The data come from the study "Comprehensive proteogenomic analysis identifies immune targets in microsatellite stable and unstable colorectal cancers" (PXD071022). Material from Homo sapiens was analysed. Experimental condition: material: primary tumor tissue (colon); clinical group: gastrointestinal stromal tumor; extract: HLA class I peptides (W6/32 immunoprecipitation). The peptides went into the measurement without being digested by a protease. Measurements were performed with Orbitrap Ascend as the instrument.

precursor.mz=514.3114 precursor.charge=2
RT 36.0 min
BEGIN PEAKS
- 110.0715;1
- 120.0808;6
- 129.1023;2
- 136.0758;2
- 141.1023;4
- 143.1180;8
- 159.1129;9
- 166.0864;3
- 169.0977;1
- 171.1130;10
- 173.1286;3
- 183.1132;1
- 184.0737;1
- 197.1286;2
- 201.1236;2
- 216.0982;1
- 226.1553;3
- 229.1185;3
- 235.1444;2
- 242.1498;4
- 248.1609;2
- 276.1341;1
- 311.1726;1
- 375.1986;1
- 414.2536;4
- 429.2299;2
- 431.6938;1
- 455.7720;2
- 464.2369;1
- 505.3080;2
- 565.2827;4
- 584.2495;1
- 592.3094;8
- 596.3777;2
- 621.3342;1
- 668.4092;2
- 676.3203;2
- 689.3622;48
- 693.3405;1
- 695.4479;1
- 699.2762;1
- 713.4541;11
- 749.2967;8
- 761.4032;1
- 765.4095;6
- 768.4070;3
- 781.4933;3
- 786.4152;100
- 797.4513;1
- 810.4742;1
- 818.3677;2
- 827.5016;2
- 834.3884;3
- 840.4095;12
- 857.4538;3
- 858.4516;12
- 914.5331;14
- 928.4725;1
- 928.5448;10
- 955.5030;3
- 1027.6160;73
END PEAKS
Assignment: ISNPKKIEV, 90%
Elemental formula: C46H82N12O14
Precursor mass error: +0.9 ppm
Bond coverage: 6 of 8
Species: Homo sapiens
Measured neutral mass: 1026.608 Da
Residues the ladder does not order: P4-K6
Assigned peaks: 713.4541: y6, 827.5016: y7, 414.2536: y7++, 914.5331: y8, 201.1236: b2, 668.4092: b6, 781.4933: b7, 455.7720: b8++, 229.1185: y2-H2O, 695.4479: y6-H2O, 810.4742: y7-NH3, 183.1132: b2-H2O, 173.1286: a2, 505.3080: parent-H2O++, 1027.6160: parent
Probably co-isolated: VAAPPPKNSF [z=2] - 166.0864: y1, 171.1130: b2, 242.1498: b3, 592.3094: y5, 689.3622: y6, 786.4152: y7, 857.4538: y8